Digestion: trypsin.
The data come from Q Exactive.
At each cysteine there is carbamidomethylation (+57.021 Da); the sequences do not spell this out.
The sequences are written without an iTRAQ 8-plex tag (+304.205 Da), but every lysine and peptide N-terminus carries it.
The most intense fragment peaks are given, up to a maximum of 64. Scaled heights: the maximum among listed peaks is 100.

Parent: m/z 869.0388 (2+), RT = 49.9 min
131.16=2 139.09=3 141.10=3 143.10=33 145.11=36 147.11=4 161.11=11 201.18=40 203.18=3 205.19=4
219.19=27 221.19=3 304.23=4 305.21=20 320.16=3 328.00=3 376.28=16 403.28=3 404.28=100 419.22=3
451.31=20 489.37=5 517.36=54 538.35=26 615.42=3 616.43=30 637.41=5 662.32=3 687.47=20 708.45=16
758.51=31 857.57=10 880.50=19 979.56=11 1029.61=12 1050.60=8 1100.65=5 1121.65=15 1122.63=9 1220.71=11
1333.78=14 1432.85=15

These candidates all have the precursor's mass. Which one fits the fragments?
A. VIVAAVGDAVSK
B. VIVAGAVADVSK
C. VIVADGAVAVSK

Answer: A

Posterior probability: 99%
Peak identities:
305.21 → tag ion
376.28 → a1
404.28 → b1
451.31 → y1
489.37 → a2
517.36 → b2
538.35 → y2
616.43 → b3
637.41 → y3
687.47 → b4
708.45 → y4
758.51 → b5
857.57 → b6
880.50 → y6
979.56 → y7
1029.61 → b8
1050.60 → y8
1100.65 → b9
1121.65 → y9
1220.71 → y10
1333.78 → y11